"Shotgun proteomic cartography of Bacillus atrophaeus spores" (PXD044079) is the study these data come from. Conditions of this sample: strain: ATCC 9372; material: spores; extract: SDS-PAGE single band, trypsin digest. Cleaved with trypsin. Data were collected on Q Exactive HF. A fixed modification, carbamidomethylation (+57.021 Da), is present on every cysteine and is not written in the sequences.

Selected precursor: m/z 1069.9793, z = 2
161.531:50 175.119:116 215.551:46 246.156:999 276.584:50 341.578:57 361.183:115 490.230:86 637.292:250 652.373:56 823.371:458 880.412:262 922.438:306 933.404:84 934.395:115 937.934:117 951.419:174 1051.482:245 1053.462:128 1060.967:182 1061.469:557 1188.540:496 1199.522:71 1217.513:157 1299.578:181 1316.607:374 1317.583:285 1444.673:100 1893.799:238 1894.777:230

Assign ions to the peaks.
175.119 y1 +R; 246.156 y2 +A; 361.183 y3 +D; 490.230 y4 +E; 637.292 y5 +F; 922.438 y7 +VW; 1051.482 y8 +E; 1188.540 y9 +H; 1444.673 y11 +KQ; 880.412 y14(2+) +SNN; 937.934 y15(2+) +D; 823.371 b7; 951.419 b8 +Q; 1217.513 b10 +HE; 1893.799 b15; 933.404 b8-H2O; 934.395 b8-NH3; 1199.522 b10-H2O; 1299.578 b11-NH3; 1060.967 precursor-H2O(2+); 1061.469 precursor-NH3(2+)

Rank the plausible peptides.
1. YTDSNNKQHEVWFEDAR (0.99)